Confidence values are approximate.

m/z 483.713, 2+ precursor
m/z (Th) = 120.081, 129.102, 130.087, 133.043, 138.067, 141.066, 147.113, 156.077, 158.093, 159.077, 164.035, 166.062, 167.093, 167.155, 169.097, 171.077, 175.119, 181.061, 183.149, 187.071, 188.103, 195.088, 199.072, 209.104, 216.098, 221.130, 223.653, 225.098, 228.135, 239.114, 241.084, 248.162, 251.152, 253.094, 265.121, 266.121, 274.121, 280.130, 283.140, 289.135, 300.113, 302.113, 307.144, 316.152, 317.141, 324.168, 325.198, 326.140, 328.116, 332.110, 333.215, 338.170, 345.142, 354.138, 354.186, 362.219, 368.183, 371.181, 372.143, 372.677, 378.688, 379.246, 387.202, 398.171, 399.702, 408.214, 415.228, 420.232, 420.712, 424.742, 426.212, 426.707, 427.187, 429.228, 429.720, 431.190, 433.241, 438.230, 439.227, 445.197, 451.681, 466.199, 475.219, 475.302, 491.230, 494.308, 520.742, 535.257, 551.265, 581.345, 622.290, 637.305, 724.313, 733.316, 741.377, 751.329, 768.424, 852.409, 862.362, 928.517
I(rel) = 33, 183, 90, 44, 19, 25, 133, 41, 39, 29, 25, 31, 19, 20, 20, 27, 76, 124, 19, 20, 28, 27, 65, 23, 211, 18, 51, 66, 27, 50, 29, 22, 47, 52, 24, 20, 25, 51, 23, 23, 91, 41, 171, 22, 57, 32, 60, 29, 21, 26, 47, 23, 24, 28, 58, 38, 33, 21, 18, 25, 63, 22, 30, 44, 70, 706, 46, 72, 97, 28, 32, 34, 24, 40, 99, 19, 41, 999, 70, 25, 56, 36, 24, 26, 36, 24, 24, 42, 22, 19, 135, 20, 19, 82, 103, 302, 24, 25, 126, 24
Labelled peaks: 129.102 = y1-H2O, 130.087 = y1-NH3, 133.043 = imm C(cam), 147.113 = y1, 188.103 = a2, 199.072 = b2-NH3, 216.098 = b2, 289.135 = y2-H2O, 307.144 = y2, 316.152 = internal-SDL, 317.141 = a3, 328.116 = b3-NH3, 332.110 = internal-ESD, 345.142 = b3, 420.232 = y3, 431.190 = y7-H2O²⁺, 445.197 = internal-ESDL, 535.257 = y4, 622.290 = y5, 733.316 = y6-H2O, 751.329 = y6, 862.362 = y7-NH3
Candidate: SQESDLC(cam)K
How sure: confident, 99%
Monoisotopic mass: 965.4124 Da
Backbone bonds with an ion: 6 of 7
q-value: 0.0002
Protein: Alpha-2-macroglobulin (LOC127362918, A0A8P4G962)
Organism: Dicentrarchus labrax
Observed mass: 965.411 Da

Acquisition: Species of origin: Dicentrarchus labrax. The sample: material: blood serum. The enzyme used for digestion was trypsin. Instrument: Orbitrap Exploris 480.